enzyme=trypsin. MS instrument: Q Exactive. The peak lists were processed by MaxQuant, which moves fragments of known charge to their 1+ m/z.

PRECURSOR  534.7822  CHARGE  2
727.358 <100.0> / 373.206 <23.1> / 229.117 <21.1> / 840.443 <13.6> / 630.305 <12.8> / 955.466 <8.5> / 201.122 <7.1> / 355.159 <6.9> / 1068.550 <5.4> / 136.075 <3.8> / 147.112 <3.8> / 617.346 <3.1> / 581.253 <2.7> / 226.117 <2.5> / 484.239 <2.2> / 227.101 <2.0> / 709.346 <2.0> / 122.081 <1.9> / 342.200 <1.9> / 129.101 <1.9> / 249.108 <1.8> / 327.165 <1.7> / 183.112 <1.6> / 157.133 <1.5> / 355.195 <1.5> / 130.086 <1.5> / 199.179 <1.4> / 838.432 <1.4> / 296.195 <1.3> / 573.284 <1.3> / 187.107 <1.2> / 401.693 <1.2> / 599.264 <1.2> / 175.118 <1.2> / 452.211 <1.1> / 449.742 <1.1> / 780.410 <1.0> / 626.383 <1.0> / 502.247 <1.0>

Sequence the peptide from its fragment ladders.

With m/z 534.7822 and charge 2+, the precursor has a neutral mass of 1067.550 Da.

The y series goes from the C-terminus, and its starting value is water plus a proton (19.018):
y1 147.112: +128.094 = K
y3 373.206: +226.094 = perhaps E + P (order unknown)
y4 502.247: +129.041 = E
y5 573.284: +71.037 = A
y6 630.305: +57.021 = G
y7 727.358: +97.053 = P
y8 840.443: +113.085 = L/I
y9 955.466: +115.023 = D
Whole peptide (MH+) minus the last y ion: 113.09 = L/I

b ions, from the N-terminus, starting at a proton (1.007):
b2 229.117: +228.110 = perhaps D + L/I, or E + V, or M + P (order unknown)
b3 342.200: +113.083 = L/I

Combined: LDLPGAE[gap 226.094]K. These steps give only the mass of each gap. L stands for leucine or isoleucine, which have the same mass.

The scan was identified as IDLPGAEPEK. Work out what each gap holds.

- PE: calculated 226.095, observed 226.094
Whole peptide: calculated 1067.550 Da, measured 1067.550.

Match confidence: near certain, 99%
Ions assigned: [(727.358, "y7+"), (373.206, "y3+"), (229.117, "b2+"), (840.443, "y8+"), (630.305, "y6+"), (955.466, "y9+"), (201.122, "a2+"), (355.159, "internal PGAE"), (1068.550, "precursor+"), (147.112, "y1+"), (581.253, "internal PGAEPE"), (226.117, "internal PGA"), (484.239, "y4-H2O+"), (227.101, "internal EP"), (709.346, "y7-H2O+"), (342.200, "b3+"), (129.101, "y1-H2O+"), (355.195, "y3-H2O+"), (130.086, "y1-NH3+"), (573.284, "y5+"), (452.211, "internal PGAEP"), (502.247, "y4+")]